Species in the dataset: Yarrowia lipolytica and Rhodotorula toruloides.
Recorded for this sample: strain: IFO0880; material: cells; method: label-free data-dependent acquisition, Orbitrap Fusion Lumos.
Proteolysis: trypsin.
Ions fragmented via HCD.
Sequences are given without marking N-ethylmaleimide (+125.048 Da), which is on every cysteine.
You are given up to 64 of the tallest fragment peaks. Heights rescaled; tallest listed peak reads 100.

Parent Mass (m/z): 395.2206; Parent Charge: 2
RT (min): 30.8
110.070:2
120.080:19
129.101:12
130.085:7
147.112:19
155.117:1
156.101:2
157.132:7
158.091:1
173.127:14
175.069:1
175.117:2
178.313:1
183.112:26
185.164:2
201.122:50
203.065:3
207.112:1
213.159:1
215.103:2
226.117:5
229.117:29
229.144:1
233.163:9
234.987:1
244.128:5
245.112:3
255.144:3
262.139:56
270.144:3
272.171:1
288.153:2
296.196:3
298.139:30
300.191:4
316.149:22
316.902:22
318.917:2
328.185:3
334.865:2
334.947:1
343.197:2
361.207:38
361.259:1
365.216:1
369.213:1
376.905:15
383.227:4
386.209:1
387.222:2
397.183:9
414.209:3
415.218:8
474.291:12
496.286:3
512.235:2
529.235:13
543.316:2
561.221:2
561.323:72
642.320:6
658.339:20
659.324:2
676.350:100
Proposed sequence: LDSLVDK
Probability: 0.90
Modifications: none | Formula: C34H60N8O13 | Calculated mass: 788.4280 Da | Explained intensity: 73% | Cleavages seen: 6 of 6 | Observed mass: 788.427 Da | Residues whose order the peaks leave open: none
Marked peaks:
147.112: y1
262.139: y2
361.207: y3
474.291: y4
561.323: y5
676.350: y6
229.117: b2
316.149: b3
129.101: y1-H2O
130.085: y1-NH3
244.128: y2-H2O
245.112: y2-NH3
343.197: y3-H2O
543.316: y5-H2O
658.339: y6-H2O
659.324: y6-NH3
298.139: b3-H2O
201.122: a2
288.153: a3
175.069: int DS-CO
185.164: int LV-CO
203.065: int DS
213.159: int LV
215.103: int VD
300.191: int SLV
328.185: int LVD
415.218: int DSLV